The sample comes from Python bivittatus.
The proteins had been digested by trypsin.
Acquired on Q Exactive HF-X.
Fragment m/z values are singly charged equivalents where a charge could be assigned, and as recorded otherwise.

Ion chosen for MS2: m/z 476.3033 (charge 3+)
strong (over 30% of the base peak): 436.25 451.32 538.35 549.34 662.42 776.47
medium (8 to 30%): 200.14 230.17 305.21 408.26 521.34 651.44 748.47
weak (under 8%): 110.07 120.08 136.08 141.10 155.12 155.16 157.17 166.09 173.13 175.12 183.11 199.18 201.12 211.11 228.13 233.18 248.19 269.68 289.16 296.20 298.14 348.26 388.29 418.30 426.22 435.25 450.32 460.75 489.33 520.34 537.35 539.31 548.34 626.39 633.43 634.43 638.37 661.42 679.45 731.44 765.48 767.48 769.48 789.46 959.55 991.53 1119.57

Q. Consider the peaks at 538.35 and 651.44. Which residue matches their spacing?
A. The difference is 113.09, which corresponds to leucine or isoleucine (L/I), residue mass 113.08.

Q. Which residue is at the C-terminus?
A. That is lysine (K).

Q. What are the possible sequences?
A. [TMTpro]-MVLQLSK[TMTpro]
Match confidence: 0.90

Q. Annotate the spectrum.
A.
173.13 → LS-CO internal
183.11 → LS-H2O internal
201.12 → LS internal
269.68 → y2 2+
305.21 → tag ion
408.26 → a1
436.25 → b1
451.32 → y1
520.34 → y2-H2O
538.35 → y2
633.43 → y3-H2O
651.44 → y3
748.47 → a4
776.47 → b4
959.55 → b6-NH3

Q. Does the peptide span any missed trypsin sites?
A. Missed sites: 0.

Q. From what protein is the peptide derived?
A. CCR4-NOT transcription complex subunit 9 (CNOT9, A0A9F2R2Y6), residues 216 to 222.

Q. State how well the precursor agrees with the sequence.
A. Calculated m/z: 476.3031; error: +0.4 ppm.

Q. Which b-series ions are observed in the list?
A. b1 and b4.